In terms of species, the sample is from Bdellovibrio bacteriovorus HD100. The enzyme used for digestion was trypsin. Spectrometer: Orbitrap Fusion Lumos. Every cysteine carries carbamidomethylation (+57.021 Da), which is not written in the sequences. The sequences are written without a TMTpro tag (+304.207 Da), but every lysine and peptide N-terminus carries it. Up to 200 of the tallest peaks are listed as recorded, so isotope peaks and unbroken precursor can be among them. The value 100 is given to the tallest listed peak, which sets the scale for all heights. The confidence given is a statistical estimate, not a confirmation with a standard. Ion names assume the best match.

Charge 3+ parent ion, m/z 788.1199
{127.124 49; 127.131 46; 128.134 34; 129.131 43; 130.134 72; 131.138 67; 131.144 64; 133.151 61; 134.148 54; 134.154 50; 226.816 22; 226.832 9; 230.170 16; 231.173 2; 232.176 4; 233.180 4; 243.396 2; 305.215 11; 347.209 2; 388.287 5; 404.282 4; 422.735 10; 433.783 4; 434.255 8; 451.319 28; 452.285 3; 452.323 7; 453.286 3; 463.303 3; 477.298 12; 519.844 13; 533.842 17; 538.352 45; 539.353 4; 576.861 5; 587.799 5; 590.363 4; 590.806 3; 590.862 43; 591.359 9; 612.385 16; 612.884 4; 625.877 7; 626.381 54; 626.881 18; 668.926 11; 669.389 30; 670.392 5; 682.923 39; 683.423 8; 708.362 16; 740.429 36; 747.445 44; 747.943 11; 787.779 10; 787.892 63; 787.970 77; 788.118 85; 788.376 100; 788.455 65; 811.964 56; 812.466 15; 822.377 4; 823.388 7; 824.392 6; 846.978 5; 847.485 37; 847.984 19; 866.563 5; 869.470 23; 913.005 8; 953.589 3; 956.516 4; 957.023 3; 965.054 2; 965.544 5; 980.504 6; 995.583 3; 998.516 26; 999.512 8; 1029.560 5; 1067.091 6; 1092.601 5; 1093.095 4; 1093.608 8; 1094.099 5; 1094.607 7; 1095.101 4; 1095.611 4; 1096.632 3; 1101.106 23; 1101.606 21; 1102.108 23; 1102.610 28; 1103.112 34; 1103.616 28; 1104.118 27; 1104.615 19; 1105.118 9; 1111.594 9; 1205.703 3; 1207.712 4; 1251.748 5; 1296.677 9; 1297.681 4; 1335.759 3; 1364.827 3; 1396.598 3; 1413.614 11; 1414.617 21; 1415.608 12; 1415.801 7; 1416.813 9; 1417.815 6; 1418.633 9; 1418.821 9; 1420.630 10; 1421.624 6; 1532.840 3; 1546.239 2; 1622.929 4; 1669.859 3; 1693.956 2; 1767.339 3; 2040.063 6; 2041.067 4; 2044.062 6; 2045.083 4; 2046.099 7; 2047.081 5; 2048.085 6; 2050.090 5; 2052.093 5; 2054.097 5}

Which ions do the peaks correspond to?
[(788.118, "p+++"), (130.134, "reporter ion"), (131.138, "reporter ion"), (788.455, "p+++ M+1"), (131.144, "reporter ion"), (133.151, "reporter ion"), (811.964, "b9++"), (134.148, "reporter ion"), (626.381, "b6++"), (134.154, "reporter ion"), (127.124, "reporter ion"), (127.131, "reporter ion"), (538.352, "y2"), (747.445, "b8++"), (129.131, "reporter ion"), (590.862, "b5++"), (682.923, "b7++"), (847.485, "b10++"), (740.429, "y4"), (128.134, "reporter ion"), (669.389, "y3"), (451.319, "y1"), (998.516, "y6"), (869.470, "y5"), (847.984, "b10++ M+1"), (626.881, "b6++ M+1"), (533.842, "b4++"), (812.466, "b9++ M+1"), (477.298, "b3++"), (305.215, "intact tag"), (747.943, "b8++ M+1"), (1111.594, "y7"), (591.359, "b5++ M+1"), (1296.677, "y9"), (683.423, "b7++ M+1"), (913.005, "b11++"), (999.512, "y6 M+1"), (434.255, "b1"), (452.323, "y1 M+1"), (980.504, "y6-H2O"), (670.392, "y3 M+1"), (866.563, "b2"), (1251.748, "b6"), (539.353, "y2 M+1"), (433.783, "b2++"), (956.516, "b12++"), (1297.681, "y9 M+1"), (1622.929, "b9"), (1364.827, "b7"), (953.589, "b3"), (957.023, "b12++ M+1"), (965.054, "y12++"), (1693.956, "b10")]

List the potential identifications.
EKSINALEEAMSK
Conf.: very high

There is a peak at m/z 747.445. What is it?
Identity of m/z 747.445: b8++ - the first 8 residues (EKSINALE), charge 2+.